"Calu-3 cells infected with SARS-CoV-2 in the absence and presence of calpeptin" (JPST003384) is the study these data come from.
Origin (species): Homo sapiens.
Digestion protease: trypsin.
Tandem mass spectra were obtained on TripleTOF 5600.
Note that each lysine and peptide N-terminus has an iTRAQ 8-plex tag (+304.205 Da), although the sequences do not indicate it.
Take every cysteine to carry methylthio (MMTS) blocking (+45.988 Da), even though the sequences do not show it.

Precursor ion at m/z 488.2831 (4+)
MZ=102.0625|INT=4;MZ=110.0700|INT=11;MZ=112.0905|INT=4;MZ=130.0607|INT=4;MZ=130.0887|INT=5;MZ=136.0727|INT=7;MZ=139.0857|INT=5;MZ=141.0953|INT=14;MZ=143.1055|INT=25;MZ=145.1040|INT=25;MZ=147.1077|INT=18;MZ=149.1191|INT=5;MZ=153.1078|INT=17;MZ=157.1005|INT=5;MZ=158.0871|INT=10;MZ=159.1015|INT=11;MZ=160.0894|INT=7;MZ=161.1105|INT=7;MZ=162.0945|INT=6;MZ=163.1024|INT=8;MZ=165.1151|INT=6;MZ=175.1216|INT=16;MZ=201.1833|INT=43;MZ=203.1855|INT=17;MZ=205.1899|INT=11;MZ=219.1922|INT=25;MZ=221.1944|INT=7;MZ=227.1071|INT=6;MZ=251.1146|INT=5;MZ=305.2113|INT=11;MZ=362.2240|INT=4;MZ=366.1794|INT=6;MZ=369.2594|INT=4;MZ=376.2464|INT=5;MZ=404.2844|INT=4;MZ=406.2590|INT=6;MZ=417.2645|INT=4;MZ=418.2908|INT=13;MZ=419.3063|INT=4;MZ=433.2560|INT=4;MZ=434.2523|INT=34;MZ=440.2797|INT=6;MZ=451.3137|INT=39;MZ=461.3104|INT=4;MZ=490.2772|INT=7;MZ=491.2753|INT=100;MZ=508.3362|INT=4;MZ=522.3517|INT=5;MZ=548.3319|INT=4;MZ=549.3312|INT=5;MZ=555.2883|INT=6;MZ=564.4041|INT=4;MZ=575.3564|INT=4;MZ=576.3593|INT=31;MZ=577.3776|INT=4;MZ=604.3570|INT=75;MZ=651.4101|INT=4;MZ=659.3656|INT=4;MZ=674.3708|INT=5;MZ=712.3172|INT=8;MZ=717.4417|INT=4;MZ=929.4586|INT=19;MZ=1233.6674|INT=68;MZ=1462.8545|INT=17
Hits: {"EGILPERAEEAK": 0.99}
Chemical formula: C71[13C]14H144N22[15N]2O27
Error: -0.5 ppm
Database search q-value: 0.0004
From protein: Alpha-endosulfine (ENSA, O43768)
Residues: 25-36
Species: Homo sapiens
Order not fixed by the main ion series: P5-E10
Interpreted peaks:
MZ=102.0625|INT=4 none;MZ=110.0700|INT=11 none;MZ=112.0905|INT=4 none;MZ=130.0607|INT=4 none;MZ=130.0887|INT=5 none;MZ=136.0727|INT=7 none;MZ=139.0857|INT=5 none;MZ=141.0953|INT=14 none;MZ=143.1055|INT=25 none;MZ=145.1040|INT=25 none;MZ=147.1077|INT=18 none;MZ=149.1191|INT=5 none;MZ=153.1078|INT=17 none;MZ=157.1005|INT=5 none;MZ=158.0871|INT=10 none;MZ=159.1015|INT=11 none;MZ=160.0894|INT=7 none;MZ=161.1105|INT=7 none;MZ=162.0945|INT=6 none;MZ=163.1024|INT=8 none;MZ=165.1151|INT=6 none;MZ=175.1216|INT=16 none;MZ=201.1833|INT=43 none;MZ=203.1855|INT=17 none;MZ=205.1899|INT=11 none;MZ=219.1922|INT=25 none;MZ=221.1944|INT=7 none;MZ=227.1071|INT=6 none;MZ=251.1146|INT=5 none;MZ=305.2113|INT=11 whole tag;MZ=362.2240|INT=4 none;MZ=366.1794|INT=6 none;MZ=369.2594|INT=4 none;MZ=376.2464|INT=5 none;MZ=404.2844|INT=4 none;MZ=406.2590|INT=6 a1;MZ=417.2645|INT=4 none;MZ=418.2908|INT=13 none;MZ=419.3063|INT=4 none;MZ=433.2560|INT=4 none;MZ=434.2523|INT=34 b1;MZ=440.2797|INT=6 none;MZ=451.3137|INT=39 y1;MZ=461.3104|INT=4 none;MZ=490.2772|INT=7 none;MZ=491.2753|INT=100 b2;MZ=508.3362|INT=4 none;MZ=522.3517|INT=5 y2;MZ=548.3319|INT=4 none;MZ=549.3312|INT=5 none;MZ=555.2883|INT=6 none;MZ=564.4041|INT=4 none;MZ=575.3564|INT=4 none;MZ=576.3593|INT=31 a3;MZ=577.3776|INT=4 none;MZ=604.3570|INT=75 b3;MZ=651.4101|INT=4 none;MZ=659.3656|INT=4 none;MZ=674.3708|INT=5 none;MZ=712.3172|INT=8 int(PERAEE);MZ=717.4417|INT=4 b4;MZ=929.4586|INT=19 none;MZ=1233.6674|INT=68 y8;MZ=1462.8545|INT=17 none